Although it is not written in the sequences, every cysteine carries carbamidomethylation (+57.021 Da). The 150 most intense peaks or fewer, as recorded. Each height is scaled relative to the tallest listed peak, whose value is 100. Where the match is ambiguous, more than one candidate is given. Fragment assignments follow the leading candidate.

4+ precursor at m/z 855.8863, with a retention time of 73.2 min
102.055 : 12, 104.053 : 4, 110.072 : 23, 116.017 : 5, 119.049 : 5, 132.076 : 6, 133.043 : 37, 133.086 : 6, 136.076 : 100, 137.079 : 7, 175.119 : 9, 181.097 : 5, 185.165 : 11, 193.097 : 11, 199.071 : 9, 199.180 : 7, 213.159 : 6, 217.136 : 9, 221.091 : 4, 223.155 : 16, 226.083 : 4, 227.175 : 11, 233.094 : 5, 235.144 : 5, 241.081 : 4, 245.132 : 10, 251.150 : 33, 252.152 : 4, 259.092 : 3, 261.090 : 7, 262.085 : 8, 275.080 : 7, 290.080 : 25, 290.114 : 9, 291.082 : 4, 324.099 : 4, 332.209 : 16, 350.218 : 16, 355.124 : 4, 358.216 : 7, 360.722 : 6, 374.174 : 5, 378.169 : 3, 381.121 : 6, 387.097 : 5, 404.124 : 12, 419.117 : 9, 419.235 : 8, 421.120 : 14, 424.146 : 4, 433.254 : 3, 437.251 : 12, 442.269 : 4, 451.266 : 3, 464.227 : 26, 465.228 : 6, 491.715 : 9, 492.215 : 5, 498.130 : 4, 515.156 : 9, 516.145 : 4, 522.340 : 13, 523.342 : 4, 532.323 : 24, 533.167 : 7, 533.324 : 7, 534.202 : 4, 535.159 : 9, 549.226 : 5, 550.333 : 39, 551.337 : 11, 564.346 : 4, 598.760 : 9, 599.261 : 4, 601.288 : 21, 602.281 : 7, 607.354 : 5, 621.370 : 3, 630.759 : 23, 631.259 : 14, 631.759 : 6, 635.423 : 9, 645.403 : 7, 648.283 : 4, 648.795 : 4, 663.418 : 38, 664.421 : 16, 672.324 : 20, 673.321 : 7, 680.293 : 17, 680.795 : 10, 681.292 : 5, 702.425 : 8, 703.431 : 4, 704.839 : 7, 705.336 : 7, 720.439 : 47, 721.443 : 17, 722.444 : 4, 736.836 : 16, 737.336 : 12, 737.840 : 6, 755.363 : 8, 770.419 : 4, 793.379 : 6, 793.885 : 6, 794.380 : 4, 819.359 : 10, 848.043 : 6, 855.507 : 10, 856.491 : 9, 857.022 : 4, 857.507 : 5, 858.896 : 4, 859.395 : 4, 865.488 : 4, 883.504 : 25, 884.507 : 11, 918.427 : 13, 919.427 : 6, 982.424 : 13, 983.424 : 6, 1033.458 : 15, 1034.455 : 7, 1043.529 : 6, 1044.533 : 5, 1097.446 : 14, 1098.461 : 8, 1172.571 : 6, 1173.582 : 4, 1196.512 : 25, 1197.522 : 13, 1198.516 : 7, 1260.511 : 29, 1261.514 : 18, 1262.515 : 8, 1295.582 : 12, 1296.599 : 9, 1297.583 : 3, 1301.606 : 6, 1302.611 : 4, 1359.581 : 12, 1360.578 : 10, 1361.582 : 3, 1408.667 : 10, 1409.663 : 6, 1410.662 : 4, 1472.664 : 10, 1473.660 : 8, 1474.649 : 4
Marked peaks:
| m/z | ion |
|---|---|
| 102.055 | Imm-E |
| 104.053 | Imm-M |
| 110.072 | Imm-H |
| 133.043 | Imm-C(cam) |
| 136.076 | Imm-Y |
| 137.079 | Imm-Y 13C |
| 175.119 | y1 |
| 185.165 | int LV-CO |
| 193.097 | int GY-CO |
| 199.180 | int LI-CO |
| 213.159 | int LV |
| 217.136 | int MI-CO |
| 221.091 | int GY |
| 223.155 | a2 |
| 227.175 | int LI |
| 233.094 | int TM |
| 241.081 | int EE-H2O |
| 245.132 | int MI |
| 251.150 | b2 |
| 252.152 | b2 13C |
| 259.092 | int EE |
| 261.090 | int EM |
| 262.085 | int CE-CO |
| 275.080 | int NC |
| 290.080 | int CE |
| 290.114 | int GTM |
| 291.082 | int CE 13C |
| 324.099 | int YC |
| 332.209 | b6++ |
| 350.218 | b3 |
| 358.216 | int MIL |
| 360.722 | b7++ |
| 374.174 | int EMI |
| 381.121 | int GYC |
| 404.124 | int ENC |
| 419.235 | b4-H2O |
| 421.120 | int CEM |
| 433.254 | b8-H2O++ |
| 437.251 | b4 |
| 464.227 | y4 |
| 465.228 | y4 13C |
| 491.715 | y8++ |
| 492.215 | y8++ 13C |
| 522.340 | a5 |
| 523.342 | a5 13C |
| 532.323 | b5-H2O |
| 533.167 | int CEEN |
| 533.324 | b5-H2O 13C |
| 534.202 | int CEMI |
| 535.159 | int NCEM |
| 549.226 | y9++ |
| 550.333 | b5 |
| 551.337 | b5 13C |
| 598.760 | y10-CH4SO++ |
| 599.261 | y10-CH4SO++ 13C |
| 601.288 | y5 |
| 630.759 | y10++ |
| 631.259 | y10++ 13C |
| 631.759 | y10++ 13C2 |
| 635.423 | a6 |
| 645.403 | b6-H2O |
| 663.418 | b6 |
| 664.421 | b6 13C |
| 672.324 | y6 |
| 680.293 | y11++ |
| 680.795 | y11++ 13C |
| 681.292 | y11++ 13C2 |
| 702.425 | b7-H2O |
| 703.431 | b7-H2O 13C |
| 704.839 | y12-CH4SO++ |
| 705.336 | y12-CH4SO++ 13C |
| 720.439 | b7 |
| 721.443 | b7 13C |
| 722.444 | b7 13C2 |
| 736.836 | y12++ |
| 737.336 | y12++ 13C |
| 737.840 | y12++ 13C2 |
| 755.363 | y7-CH4SO |
| 793.379 | y13++ |
| 793.885 | y13++ 13C |
| 794.380 | y13++ 13C2 |
| 819.359 | y7 |
| 855.507 | a8 |
| 858.896 | y14++ |
| 859.395 | y14++ 13C |
| 865.488 | b8-H2O |
| 883.504 | b8 |
| 884.507 | b8 13C |
| 918.427 | y8-CH4SO |
| 919.427 | y8-CH4SO 13C |
| 982.424 | y8 |
| 983.424 | y8 13C |
| 1043.529 | b9 |
| 1044.533 | b9 13C |
| 1097.446 | y9 |
| 1172.571 | b10 |
| 1173.582 | b10 13C |
| 1196.512 | y10-CH4SO |
| 1197.522 | y10-CH4SO 13C |
| 1198.516 | y10-CH4SO 13C2 |
| 1260.511 | y10 |
| 1261.514 | y10 13C |
| 1262.515 | y10 13C2 |
| 1295.582 | y11-CH4SO |
| 1301.606 | b11 |
| 1302.611 | b11 13C |
| 1359.581 | y11 |
| 1360.578 | y11 13C |
| 1361.582 | y11 13C2 |
| 1408.667 | y12-CH4SO |
| 1409.663 | y12-CH4SO 13C |
| 1410.662 | y12-CH4SO 13C2 |
| 1472.664 | y12 |
| 1473.660 | y12 13C |
Assignment: HLVSLIGYCEENCEMILVYDYM(+15.99)AHGTMR
Conf.: very strong, 99%
Chemical formula: C147H226N38O46S5
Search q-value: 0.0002
Neutral mass: 3419.516 Da

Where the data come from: The peptides result from digestion with trypsin. The measurements used Q Exactive HF as the mass spectrometer and HCD for fragmentation.